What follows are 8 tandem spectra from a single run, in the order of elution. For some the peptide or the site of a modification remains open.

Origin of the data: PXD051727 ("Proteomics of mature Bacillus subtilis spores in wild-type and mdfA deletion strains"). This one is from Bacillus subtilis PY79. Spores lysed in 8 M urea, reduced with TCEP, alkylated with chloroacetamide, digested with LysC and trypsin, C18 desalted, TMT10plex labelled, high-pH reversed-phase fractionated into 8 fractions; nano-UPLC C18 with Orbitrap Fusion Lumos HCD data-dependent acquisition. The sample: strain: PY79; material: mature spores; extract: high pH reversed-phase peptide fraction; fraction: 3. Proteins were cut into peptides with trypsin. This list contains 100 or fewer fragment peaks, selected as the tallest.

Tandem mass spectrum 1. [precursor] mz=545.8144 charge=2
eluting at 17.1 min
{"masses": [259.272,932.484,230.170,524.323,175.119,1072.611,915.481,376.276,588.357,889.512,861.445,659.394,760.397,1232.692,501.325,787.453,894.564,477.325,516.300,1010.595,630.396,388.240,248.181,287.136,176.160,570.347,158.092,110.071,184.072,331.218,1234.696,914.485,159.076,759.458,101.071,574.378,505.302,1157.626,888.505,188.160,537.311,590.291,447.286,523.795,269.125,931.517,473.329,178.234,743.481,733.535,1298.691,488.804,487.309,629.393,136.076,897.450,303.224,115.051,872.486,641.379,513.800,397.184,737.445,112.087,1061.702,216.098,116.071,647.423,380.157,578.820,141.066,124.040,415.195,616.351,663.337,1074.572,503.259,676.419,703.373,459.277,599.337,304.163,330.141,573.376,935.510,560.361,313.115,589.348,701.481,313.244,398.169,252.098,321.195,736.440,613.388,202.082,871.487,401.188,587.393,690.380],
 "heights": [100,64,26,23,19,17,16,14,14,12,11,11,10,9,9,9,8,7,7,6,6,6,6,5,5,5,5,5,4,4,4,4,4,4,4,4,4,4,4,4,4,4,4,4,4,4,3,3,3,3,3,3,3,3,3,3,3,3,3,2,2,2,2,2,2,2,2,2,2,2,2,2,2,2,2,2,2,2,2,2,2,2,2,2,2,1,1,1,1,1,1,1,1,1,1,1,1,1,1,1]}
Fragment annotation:
- 175.119: y1 +R
- 331.218: b1 +[TMT6plex]-T
- 388.240: b2 +G
- 459.277: b3 +A
- 158.092: y1-NH3
- 303.224: a1
- 112.087: R-NH3 immonium
- 230.170: tag ion
Sequence: [TMT6plex]-TGAETARR
Confidence in the match: favoured
Competing matches: [TMT6plex]-TQMVNLR (outside chance)
More than one peptide fits the precursor and some of the fragments.
Precursor neutral mass: 1089.614 Da

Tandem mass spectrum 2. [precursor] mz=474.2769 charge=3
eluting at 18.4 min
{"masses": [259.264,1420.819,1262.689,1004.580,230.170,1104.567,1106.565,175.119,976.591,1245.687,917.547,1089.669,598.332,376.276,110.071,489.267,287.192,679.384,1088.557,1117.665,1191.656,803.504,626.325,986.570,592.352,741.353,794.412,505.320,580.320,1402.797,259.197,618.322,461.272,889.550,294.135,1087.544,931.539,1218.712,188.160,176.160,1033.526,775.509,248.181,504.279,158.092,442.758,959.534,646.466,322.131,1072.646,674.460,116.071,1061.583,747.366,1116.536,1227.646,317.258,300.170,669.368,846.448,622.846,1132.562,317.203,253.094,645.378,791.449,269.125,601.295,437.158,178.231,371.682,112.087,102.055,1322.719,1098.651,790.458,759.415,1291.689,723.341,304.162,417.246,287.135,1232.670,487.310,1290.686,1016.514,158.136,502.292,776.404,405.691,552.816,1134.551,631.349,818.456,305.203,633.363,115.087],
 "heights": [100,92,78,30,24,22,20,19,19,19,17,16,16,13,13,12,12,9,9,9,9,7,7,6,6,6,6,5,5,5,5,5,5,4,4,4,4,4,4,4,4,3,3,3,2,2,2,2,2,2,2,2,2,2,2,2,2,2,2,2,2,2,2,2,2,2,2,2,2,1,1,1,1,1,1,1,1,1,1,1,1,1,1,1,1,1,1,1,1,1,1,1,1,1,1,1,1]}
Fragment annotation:
- 175.119: y1 +R
- 304.162: y2 +E
- 417.246: y3 +L
- 504.279: y4 +S
- 618.322: y5 +N
- 747.366: y6 +E
- 552.816: y7²⁺ +K[TMT6plex]
- 317.203: b1 +[TMT6plex]-S
- 674.460: b2 +K[TMT6plex]
- 803.504: b3 +E
- 917.547: b4 +N
- 1004.580: b5 +S
- 1117.665: b6 +L
- 158.092: y1-NH3
- 287.135: y2-NH3
- 601.295: y5-NH3
- 986.570: b5-H2O
- 646.466: a2
- 775.509: a3
- 889.550: a4
- 976.591: a5
- 1089.669: a6
- 1420.819: parent
- 102.055: E immonium
- 112.087: R-NH3 immonium
- 230.170: tag ion
Sequence: [TMT6plex]-SK[TMT6plex]ENSLER
Confidence in the match: secure
Monoisotopic mass: 1419.8087 Da; Error: +0.1 ppm; Source protein: DNA ligase (ligA, O31498); Protein positions: 498-505; Precursor neutral mass: 1419.809 Da

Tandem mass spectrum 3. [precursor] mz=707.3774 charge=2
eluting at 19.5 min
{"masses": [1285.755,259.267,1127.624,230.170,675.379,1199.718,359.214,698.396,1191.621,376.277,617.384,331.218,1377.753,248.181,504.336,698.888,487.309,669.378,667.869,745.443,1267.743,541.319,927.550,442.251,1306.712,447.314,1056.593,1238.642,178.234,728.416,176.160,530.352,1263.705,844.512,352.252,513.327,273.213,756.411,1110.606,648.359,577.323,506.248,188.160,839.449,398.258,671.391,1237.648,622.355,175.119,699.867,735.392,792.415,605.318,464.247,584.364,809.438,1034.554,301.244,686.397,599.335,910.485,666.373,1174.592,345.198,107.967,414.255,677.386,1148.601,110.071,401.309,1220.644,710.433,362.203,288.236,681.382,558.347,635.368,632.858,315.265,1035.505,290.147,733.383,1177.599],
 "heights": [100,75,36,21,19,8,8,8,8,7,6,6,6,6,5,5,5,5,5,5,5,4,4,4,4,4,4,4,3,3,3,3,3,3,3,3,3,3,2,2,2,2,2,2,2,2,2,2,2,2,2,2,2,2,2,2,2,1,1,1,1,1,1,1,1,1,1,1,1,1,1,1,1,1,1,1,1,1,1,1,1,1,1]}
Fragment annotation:
- 376.277: y1 +K[TMT6plex]
- 447.314: y2 +A
- 681.382: y4 +SM[Oxidation]
- 809.438: y5 +Q
- 359.214: b1 +[TMT6plex]-E
- 506.248: b2 +M[Oxidation]
- 605.318: b3 +V
- 733.383: b4 +Q
- 530.352: y3-CH4SO
- 617.384: y4-CH4SO
- 745.443: y5-CH4SO
- 792.415: y5-NH3
- 844.512: y6-CH4SO
- 442.251: b2-CH4SO
- 541.319: b3-CH4SO
- 669.378: b4-CH4SO
- 756.411: b5-CH4SO
- 331.218: a1
- 577.323: a3
- 675.379: parent-CH4SO²⁺
- 230.170: tag ion
Sequence: [TMT6plex]-EM[Oxidation]VQSM[Oxidation]AK[TMT6plex]
Confidence in the match: probable
Monoisotopic mass: 1412.7409 Da; Error: -0.5 ppm; Source protein: Bifunctional malic/malolactic enzyme (ytsJ, O34962); Protein positions: 270-277; Precursor neutral mass: 1412.740 Da

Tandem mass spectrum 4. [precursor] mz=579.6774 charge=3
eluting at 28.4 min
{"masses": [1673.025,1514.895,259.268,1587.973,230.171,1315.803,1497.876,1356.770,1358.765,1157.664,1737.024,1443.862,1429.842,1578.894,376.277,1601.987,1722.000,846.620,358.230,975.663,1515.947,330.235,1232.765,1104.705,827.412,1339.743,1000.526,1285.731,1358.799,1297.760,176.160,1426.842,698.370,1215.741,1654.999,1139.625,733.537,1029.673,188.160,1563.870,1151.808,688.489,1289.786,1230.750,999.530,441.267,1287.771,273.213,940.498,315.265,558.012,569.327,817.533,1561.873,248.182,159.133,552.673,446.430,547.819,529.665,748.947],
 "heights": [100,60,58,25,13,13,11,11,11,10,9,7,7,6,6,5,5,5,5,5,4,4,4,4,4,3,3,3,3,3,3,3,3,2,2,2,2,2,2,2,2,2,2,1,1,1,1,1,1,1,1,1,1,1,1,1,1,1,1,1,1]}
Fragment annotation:
- 376.277: y1 +K[TMT6plex]
- 733.537: y2 +K[TMT6plex]
- 846.620: y3 +L
- 975.663: y4 +E
- 1104.705: y5 +E
- 1232.765: y6 +Q
- 358.230: b1 +[TMT6plex]-Q
- 1215.741: y6-NH3
- 1315.803: y7-CH4SO
- 441.267: b2-CH4SO
- 569.327: b3-CH4SO
- 698.370: b4-CH4SO
- 827.412: b5-CH4SO
- 940.498: b6-CH4SO
- 1297.760: b7-CH4SO
- 330.235: a1
- 1737.024: parent
- 230.171: tag ion
Sequence: [TMT6plex]-QM[Oxidation]QEELK[TMT6plex]K[TMT6plex]
Confidence in the match: probable
Monoisotopic mass: 1736.0111 Da; Error: -0.4 ppm; Source protein: Sec translocon accessory complex subunit YrbF (yrbF, O32052); Protein positions: 36-43; Precursor neutral mass: 1736.010 Da

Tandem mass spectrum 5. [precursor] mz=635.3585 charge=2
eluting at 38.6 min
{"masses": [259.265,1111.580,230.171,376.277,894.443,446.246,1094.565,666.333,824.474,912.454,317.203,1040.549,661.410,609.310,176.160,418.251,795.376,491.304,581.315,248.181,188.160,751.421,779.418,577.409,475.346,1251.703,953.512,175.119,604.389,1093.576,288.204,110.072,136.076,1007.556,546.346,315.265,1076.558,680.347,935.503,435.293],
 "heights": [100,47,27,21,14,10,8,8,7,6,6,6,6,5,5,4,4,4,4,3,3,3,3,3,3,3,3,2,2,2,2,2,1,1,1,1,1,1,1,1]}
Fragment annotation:
- 376.277: y1 +K[TMT6plex]
- 491.304: y2 +D
- 604.389: y3 +L
- 661.410: y4 +G
- 824.474: y5 +Y
- 953.512: y6 +E
- 317.203: b1 +[TMT6plex]-S
- 446.246: b2 +E
- 609.310: b3 +Y
- 666.333: b4 +G
- 779.418: b5 +L
- 894.443: b6 +D
- 935.503: y6-H2O
- 418.251: a2
- 581.315: a3
- 751.421: a5
- 136.076: Y immonium
- 230.171: tag ion
Sequence: [TMT6plex]-SEYGLDK[TMT6plex]
Confidence in the match: secure
Monoisotopic mass: 1268.7018 Da; Error: +0.5 ppm; Source protein: Histidinol-phosphate aminotransferase (hisC, P17731); Protein positions: 24-30; Precursor neutral mass: 1268.702 Da

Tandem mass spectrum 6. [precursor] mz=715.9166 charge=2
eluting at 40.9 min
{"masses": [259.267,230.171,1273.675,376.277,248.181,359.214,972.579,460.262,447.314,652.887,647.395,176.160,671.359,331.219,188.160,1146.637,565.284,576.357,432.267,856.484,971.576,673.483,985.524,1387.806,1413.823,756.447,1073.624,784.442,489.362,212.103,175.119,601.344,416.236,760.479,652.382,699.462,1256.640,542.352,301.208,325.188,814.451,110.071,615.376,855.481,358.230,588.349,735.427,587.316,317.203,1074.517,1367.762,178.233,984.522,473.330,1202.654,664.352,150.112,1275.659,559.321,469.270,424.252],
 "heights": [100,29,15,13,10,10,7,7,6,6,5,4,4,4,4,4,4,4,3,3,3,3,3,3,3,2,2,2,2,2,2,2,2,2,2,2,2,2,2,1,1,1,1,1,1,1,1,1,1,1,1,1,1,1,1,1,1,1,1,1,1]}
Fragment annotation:
- 376.277: y1 +K[TMT6plex]
- 447.314: y2 +A
- 576.357: y3 +E
- 647.395: y4 +A
- 760.479: y5 +L
- 971.576: y7 +PN
- 359.214: b1 +[TMT6plex]-E
- 460.262: b2 +T
- 671.359: b4 +PN
- 784.442: b5 +L
- 855.481: b6 +A
- 984.522: b7 +E
- 331.219: a1
- 432.267: a2
- 756.447: a5
- 325.188: internal PNL
- 230.171: tag ion
Sequence: [TMT6plex]-ETPNLAEAK[TMT6plex]
Confidence in the match: secure
Monoisotopic mass: 1429.8182 Da; Error: +0.3 ppm; Source protein: Methylated-DNA--protein-cysteine methyltransferase, constitutive (ogt, P11742); Protein positions: 47-55; Precursor neutral mass: 1429.819 Da

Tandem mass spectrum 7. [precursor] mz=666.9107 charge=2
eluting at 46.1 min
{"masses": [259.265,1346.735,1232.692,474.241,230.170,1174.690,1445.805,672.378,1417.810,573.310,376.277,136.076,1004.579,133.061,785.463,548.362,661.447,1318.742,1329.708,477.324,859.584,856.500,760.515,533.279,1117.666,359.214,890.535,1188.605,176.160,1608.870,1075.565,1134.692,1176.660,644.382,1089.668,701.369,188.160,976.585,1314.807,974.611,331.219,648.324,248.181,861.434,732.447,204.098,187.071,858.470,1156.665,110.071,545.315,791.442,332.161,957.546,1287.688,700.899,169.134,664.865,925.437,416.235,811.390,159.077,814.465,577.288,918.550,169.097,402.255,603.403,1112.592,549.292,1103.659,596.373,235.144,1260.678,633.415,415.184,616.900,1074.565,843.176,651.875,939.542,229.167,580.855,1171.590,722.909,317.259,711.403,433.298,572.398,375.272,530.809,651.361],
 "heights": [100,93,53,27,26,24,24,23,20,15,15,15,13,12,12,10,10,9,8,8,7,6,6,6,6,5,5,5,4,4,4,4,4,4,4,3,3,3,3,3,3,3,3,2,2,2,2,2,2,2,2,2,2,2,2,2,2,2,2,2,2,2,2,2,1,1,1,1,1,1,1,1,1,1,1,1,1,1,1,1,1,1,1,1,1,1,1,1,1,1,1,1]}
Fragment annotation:
- 376.277: y1 +K[TMT6plex]
- 477.324: y2 +T
- 548.362: y3 +A
- 661.447: y4 +I
- 760.515: y5 +V
- 859.584: y6 +V
- 974.611: y7 +D
- 359.214: b1 +[TMT6plex]-E
- 474.241: b2 +D
- 573.310: b3 +V
- 672.378: b4 +V
- 785.463: b5 +I
- 856.500: b6 +A
- 957.546: b7 +T
- 939.542: b7-H2O
- 331.219: a1
- 545.315: a3
- 644.382: a4
- 230.170: tag ion
Sequence: [TMT6plex]-EDVVIATK[TMT6plex]
Confidence in the match: secure
Monoisotopic mass: 1331.8066 Da; Error: +0.2 ppm; Source protein: Aldo-keto reductase IolS (iolS, P46336); Protein positions: 77-84; Precursor neutral mass: 1331.807 Da

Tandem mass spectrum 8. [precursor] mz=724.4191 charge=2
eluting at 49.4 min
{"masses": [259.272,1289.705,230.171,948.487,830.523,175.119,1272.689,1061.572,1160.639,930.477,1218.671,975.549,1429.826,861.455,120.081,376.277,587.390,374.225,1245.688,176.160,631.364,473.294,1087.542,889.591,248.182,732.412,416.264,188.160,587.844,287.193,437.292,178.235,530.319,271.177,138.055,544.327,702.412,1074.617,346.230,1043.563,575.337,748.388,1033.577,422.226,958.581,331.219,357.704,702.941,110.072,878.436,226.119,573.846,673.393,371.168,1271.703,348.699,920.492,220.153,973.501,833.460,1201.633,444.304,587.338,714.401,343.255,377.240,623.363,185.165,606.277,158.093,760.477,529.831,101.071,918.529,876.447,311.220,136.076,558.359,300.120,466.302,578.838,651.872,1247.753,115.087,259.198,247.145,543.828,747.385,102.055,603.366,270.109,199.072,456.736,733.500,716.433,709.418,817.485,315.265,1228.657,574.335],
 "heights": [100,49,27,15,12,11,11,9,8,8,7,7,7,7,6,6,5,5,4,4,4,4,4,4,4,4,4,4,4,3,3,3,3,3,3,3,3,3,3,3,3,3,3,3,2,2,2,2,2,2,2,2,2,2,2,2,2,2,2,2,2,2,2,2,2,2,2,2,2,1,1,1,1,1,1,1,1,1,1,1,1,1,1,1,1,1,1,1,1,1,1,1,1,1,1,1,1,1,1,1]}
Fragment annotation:
- 175.119: y1 +R
- 587.390: y5
- 716.433: y6 +E
- 817.485: y7 +T
- 918.529: y8 +T
- 975.549: y9 +G
- 1074.617: y10 +V
- 287.193: b1 +[TMT6plex]-G
- 374.225: b2 +S
- 473.294: b3 +V
- 530.319: b4 +G
- 631.364: b5 +T
- 732.412: b6 +T
- 861.455: b7 +E
- 948.487: b8 +S
- 1061.572: b9 +L
- 1160.639: b10 +V
- 158.093: y1-NH3
- 271.177: y2-NH3
- 714.401: b6-H2O
- 930.477: b8-H2O
- 1043.563: b9-H2O
- 259.198: a1
- 346.230: a2
- 603.366: a5
- 833.460: a7
- 920.492: a8
- 1033.577: a9
- 102.055: E immonium
- 230.171: tag ion
Sequence: [TMT6plex]-GSVGTTESLVIR
Confidence in the match: secure
Monoisotopic mass: 1446.8245 Da; Error: -0.6 ppm; Source protein: Fructose-1,6-bisphosphatase class 2 (glpX, Q03224); Protein positions: 285-296; Precursor neutral mass: 1446.824 Da